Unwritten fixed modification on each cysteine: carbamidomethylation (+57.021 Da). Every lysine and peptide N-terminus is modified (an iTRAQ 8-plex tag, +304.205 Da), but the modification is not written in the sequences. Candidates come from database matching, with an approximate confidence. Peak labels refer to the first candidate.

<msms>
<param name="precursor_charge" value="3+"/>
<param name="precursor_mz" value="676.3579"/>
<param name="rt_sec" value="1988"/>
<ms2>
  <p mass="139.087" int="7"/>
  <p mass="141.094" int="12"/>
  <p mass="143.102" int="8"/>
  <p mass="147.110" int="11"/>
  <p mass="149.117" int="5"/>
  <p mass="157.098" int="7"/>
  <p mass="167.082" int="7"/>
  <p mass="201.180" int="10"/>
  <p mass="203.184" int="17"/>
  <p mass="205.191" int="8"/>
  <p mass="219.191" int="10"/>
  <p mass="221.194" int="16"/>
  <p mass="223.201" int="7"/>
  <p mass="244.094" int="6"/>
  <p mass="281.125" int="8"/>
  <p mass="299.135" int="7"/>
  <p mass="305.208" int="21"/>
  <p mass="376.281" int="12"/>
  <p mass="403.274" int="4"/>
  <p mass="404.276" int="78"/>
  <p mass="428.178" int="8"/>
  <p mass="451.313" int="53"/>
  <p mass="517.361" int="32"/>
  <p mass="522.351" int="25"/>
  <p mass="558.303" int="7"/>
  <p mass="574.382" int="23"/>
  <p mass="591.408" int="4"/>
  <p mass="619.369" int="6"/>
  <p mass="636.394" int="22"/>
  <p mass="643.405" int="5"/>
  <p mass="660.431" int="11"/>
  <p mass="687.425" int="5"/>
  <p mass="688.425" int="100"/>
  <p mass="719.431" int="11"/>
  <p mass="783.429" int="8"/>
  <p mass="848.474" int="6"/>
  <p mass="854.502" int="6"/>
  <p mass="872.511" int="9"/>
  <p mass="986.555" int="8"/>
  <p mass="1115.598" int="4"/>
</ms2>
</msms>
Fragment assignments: 451.31 = y1; 522.35 = y2; 636.39 = y3; 783.43 = y4; 404.28 = b1; 517.36 = b2; 574.38 = b3; 688.43 = b4; 872.51 = b6; 986.56 = b7; 1115.60 = b8; 619.37 = y3-NH3; 719.43 = y4-CH4SO; 848.47 = y5-CH4SO; 854.50 = b6-H2O; 376.28 = a1; 660.43 = a4; 244.09 = internal NE; 281.13 = internal NPS-H2O; 299.14 = internal NPS; 428.18 = internal PSNE
ID: VLGNPSNEEM[+15.9949]NAK, firm, 99%
PTMs: oxidation on M10 | Calculated monoisotopic mass: 2026.0615 Da | Precursor error: -4.7 ppm | Bonds covered: 11 of 12 | Observed mass: 2026.052 Da | Residues the ladder does not order: P5-S6

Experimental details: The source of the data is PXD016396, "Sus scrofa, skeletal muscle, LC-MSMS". Biological source: Sus scrofa domesticus. The sample: run type: fraction series; strain: Duroc x Landrace x Large White crossbred; material: longissimus dorsi skeletal muscle; multiplexed diets: control (1.31% lysine), lysine deficiency (0.83% lysine), lysine rescue, pooled reference; fraction: 8. Protein digestion was performed with trypsin. Instrument: Orbitrap Fusion, HCD.